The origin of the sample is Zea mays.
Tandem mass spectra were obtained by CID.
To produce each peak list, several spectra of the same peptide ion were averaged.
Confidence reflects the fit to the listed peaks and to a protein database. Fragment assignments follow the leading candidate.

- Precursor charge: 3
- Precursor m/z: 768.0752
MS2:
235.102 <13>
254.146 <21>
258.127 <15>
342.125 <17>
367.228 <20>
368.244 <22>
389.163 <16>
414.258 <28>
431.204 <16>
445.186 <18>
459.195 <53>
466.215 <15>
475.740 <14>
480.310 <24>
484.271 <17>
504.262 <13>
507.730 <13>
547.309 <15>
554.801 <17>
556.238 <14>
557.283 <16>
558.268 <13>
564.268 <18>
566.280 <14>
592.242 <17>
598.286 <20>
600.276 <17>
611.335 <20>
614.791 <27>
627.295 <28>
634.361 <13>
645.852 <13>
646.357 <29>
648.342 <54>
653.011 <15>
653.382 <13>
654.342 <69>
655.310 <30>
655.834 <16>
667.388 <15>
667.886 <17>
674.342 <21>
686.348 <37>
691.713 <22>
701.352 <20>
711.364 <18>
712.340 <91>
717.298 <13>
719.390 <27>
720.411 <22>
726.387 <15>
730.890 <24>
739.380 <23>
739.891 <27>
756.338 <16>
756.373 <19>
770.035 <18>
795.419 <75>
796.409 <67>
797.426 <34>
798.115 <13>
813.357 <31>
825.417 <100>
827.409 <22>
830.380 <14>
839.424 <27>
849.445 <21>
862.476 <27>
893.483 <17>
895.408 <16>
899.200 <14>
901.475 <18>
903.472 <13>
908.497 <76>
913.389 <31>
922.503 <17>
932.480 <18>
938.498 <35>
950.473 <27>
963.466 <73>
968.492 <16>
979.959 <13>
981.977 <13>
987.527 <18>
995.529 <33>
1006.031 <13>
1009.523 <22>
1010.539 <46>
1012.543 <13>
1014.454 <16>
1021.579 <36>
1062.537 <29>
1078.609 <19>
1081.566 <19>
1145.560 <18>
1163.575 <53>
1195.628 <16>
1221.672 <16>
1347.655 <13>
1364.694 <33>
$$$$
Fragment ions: 547.309 (y5) | 648.342 (y6) | 795.419 (y7) | 908.497 (y8) | 1021.579 (y9) | 1078.609 (y10) | 654.342 (y12 2+) | 1364.694 (y13) | 739.380 (y14 2+) | 922.503 (y18 2+) | 459.195 (b4) | 556.238 (b5) | 655.310 (b6) | 712.340 (b7) | 825.417 (b8) | 938.498 (b9) | 995.529 (b10) | 1347.655 (y13-NH3) | 674.342 (y13-NH3 2+) | 730.890 (y14-NH3 2+) | 1006.031 (y20-H2O 2+) | 431.204 (a4) | 797.426 (a8) | 254.146 (internal PVG) | 367.228 (internal PVGI) | 389.163 (internal TESA) | 480.310 (internal PVGII) | 739.891 (y14 2+ 13C) | 796.409 (y7 13C)
Sequence: IC[Carbamidomethyl]GQPVGIIGNN[Deamidated]GILFTESALK (confidence 90%); else IC[Carbamidomethyl]GQPVGIIGN[Deamidated]NGILFTESALK (confidence 10%)
Modified residues: carbamidomethylation on C2 and deamidation on N12; Formula: C102H168N26O32S